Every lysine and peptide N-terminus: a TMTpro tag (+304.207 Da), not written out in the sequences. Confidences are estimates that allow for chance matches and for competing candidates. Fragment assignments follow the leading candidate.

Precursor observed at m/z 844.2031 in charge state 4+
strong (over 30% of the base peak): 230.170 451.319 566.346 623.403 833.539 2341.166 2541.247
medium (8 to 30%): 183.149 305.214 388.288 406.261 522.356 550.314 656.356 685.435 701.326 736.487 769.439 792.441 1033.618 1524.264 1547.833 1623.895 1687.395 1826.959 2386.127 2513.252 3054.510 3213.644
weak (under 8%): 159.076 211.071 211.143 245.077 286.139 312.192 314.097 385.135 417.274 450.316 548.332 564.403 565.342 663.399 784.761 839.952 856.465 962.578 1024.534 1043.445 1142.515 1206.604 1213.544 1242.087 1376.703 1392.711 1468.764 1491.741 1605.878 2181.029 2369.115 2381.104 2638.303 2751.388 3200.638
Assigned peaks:
183.149 int(PI-CO)
211.143 int(PI)
245.077 int(ED)
305.214 whole tag
312.192 int(PIT)
417.274 y_5²⁺
451.319 y_1
522.356 y_2
550.314 b_3
623.403 y_3
663.399 b_4
736.487 y_4
784.761 y_15³⁺
792.441 b_5
833.539 y_5
839.952 prec-NH3⁴⁺
856.465 b_10²⁺
962.578 y_6
1033.618 y_7
1206.604 b_16²⁺
1547.833 y_11
1687.395 prec²⁺
1826.959 b_11
2341.166 b_15
2513.252 a_17
2541.247 b_17
2638.303 b_18
2751.388 b_19
Putative peptide: GSTIETEQKEDRNEDAEPITAK, 0.99
Modified residues: only the fixed ones
Molecular formula: C124[13C]21H240N32[15N]6O52
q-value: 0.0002
Protein's organism: Mus musculus
Observed mass: 3372.783 Da

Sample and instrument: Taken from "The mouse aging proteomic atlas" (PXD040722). The sample was obtained from Mus musculus. Sample details: strain: C57BL/6J; genotype: wild type; mixed in run: ages 6, 15, 24 and 30 months. Peptides were produced with trypsin as the protease. Tandem mass spectra were obtained on Orbitrap Fusion Lumos.